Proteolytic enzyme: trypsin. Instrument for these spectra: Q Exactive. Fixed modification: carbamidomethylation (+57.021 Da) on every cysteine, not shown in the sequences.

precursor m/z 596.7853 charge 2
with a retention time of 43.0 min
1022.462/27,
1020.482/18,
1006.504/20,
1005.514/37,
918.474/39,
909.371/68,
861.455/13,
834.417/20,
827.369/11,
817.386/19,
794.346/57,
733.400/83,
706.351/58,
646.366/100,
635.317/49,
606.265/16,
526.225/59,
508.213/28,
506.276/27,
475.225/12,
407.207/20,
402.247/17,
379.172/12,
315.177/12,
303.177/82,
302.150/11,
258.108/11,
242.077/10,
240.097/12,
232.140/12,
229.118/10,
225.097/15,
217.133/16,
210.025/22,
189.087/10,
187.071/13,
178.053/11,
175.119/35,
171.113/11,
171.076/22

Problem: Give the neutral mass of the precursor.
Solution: A neutral mass of 1191.556 Da follows from (m/z − 1.00728) × 2.

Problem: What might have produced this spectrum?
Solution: GIIDSTMGDQR [99%]

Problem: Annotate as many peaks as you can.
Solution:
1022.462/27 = y(9),
1020.482/18 = ?,
1006.504/20 = ?,
1005.514/37 = ?,
918.474/39 = ?,
909.371/68 = y(8),
861.455/13 = ?,
834.417/20 = ?,
827.369/11 = ?,
817.386/19 = ?,
794.346/57 = y(7),
733.400/83 = ?,
706.351/58 = ?,
646.366/100 = ?,
635.317/49 = ?,
606.265/16 = y(5),
526.225/59 = ?,
508.213/28 = ?,
506.276/27 = ?,
475.225/12 = y(4),
407.207/20 = ?,
402.247/17 = ?,
379.172/12 = ?,
315.177/12 = ?,
303.177/82 = y(2),
302.150/11 = ?,
258.108/11 = ?,
242.077/10 = ?,
240.097/12 = ?,
232.140/12 = ?,
229.118/10 = ?,
225.097/15 = ?,
217.133/16 = ?,
210.025/22 = ?,
189.087/10 = ?,
187.071/13 = ?,
178.053/11 = ?,
175.119/35 = y(1),
171.113/11 = b(2),
171.076/22 = ?

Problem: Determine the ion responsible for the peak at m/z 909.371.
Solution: Assignment for m/z 909.371: y(8), i.e. the last 8 residues (DSTMGDQR), charge 1+.

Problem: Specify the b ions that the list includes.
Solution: b2.

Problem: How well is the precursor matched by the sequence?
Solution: The mass error is +0.6 ppm, as the calculated m/z is 596.7850.

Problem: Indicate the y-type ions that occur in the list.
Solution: y1, y2, y4, y5, y7, y8 and y9.